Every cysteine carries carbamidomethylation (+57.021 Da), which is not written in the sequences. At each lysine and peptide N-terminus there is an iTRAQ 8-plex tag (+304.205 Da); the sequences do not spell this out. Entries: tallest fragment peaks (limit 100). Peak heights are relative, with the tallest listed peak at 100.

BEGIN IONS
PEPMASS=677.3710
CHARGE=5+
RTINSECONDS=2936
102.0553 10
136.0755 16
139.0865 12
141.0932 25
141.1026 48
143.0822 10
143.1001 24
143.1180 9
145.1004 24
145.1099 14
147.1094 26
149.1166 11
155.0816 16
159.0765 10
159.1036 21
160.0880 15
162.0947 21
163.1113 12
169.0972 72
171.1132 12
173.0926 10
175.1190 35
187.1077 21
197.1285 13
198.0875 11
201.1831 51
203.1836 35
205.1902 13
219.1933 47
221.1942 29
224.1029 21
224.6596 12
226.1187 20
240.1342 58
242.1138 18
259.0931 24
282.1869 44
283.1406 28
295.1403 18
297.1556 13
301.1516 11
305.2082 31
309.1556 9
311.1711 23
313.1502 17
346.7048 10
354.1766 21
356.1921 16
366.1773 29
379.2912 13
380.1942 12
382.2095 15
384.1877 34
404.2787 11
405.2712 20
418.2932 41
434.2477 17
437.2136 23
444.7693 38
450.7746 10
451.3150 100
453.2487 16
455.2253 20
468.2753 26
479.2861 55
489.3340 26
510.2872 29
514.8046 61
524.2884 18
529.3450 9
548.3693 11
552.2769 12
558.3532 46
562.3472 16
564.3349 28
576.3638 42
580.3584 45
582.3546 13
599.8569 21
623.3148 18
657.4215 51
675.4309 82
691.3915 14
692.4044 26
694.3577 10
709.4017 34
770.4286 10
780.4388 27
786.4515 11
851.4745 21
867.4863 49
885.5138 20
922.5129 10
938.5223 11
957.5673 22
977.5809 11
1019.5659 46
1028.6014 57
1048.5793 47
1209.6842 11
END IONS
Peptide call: LASVPAGGAVAVSAAPGSAAPAAGSAPAAAEEK [90%]
PTMs: only the fixed ones; Calculated monoisotopic mass: 3381.8354 Da; Backbone bonds with an ion: 13 of 32; Protein match: Large ribosomal subunit protein P2 (RPLP2, P05387); Residues: 62-94; Protein's organism: Homo sapiens; Measured neutral mass: 3381.819 Da; Stretches of unproven order: P5-G8, V10-A26
Peak assignments:
451.3150 → y1
580.3584 → y2
709.4017 → y3
780.4388 → y4
851.4745 → y5
922.5129 → y6
1019.5659 → y7
510.2872 → y7^2
418.2932 → b1
489.3340 → b2
576.3638 → b3
675.4309 → b4
957.5673 → b8
1028.6014 → b9
562.3472 → y2-H2O
691.3915 → y3-H2O
382.2095 → y4-NH3^2
453.2487 → y6-NH3^2
558.3532 → b3-H2O
657.4215 → b4-H2O
548.3693 → a3
224.1029 → internal PGS-H2O
226.1187 → internal PAG
240.1342 → internal AAP
242.1138 → internal PGS
283.1406 → internal PAGG
297.1556 → internal AAPG
311.1711 → internal AAPA
313.1502 → internal APGS
354.1766 → internal PAGGA
384.1877 → internal PGSAA
455.2253 → internal PAAGSA
102.0553 → Imm-E

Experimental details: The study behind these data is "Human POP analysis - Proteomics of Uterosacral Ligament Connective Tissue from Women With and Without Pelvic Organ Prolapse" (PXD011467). Sampled organism(s): Homo sapiens. Tissue ground in liquid nitrogen, extracted in SDS/DTT/Tris buffer at 95 °C with sonication, tryptic digestion, iTRAQ labelling, LC-MS/MS on a Q Exactive. Sample conditions: material: uterosacral ligament connective tissue. Cleavage enzyme: trypsin. Run on Q Exactive.